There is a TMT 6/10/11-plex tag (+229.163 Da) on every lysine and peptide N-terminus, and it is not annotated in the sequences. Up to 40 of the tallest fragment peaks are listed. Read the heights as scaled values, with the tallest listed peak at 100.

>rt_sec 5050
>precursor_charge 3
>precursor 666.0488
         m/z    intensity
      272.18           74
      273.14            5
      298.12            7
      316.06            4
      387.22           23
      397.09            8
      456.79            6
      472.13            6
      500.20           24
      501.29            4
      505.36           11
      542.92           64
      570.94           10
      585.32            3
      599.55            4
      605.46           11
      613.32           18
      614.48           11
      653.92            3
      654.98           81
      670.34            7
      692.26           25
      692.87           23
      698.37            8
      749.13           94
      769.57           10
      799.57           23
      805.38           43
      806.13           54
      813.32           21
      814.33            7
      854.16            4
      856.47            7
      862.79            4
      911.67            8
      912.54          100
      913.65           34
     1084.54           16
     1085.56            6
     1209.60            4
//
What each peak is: 272.18 -> y2 +PR, 387.22 -> y3 +D, 500.20 -> y4 +I, 613.32 -> y5 +I, 670.34 -> y6 +G, 769.57 -> y7 +V, 856.47 -> y8 +S, 1084.54 -> y10 +PM, 542.92 -> y10++, 599.55 -> y11++ +I, 799.57 -> b5, 912.54 -> b6 +I, 456.79 -> b6++, 505.36 -> b7++ +P, 570.94 -> b8++ +M, 692.26 -> b11++ +SVG, 749.13 -> b12++ +I, 805.38 -> b13++ +I, 911.67 -> b15++ +DP, 1209.60 -> b9-H2O, 605.46 -> b9-H2O++, 654.98 -> b10-H2O++, 854.16 -> b14-H2O++, 501.29 -> y4 isotope, 913.65 -> b6 isotope, 1085.56 -> y10 isotope
Potential peptides: {"ILDIDIPMSVGIIDPR": "confident"}
Molecular formula: C87[13C]4H155N20[15N]O26S; Cleavages seen: 11 of 15; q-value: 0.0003; Order not shown by the fragments: I1-D5

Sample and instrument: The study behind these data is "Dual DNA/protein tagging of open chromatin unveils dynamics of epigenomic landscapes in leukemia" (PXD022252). The sample comes from Homo sapiens. The digestion used trypsin. Spectra from LTQ Orbitrap, fragmentation method CID. Fragment tolerance: 0.5 m/z.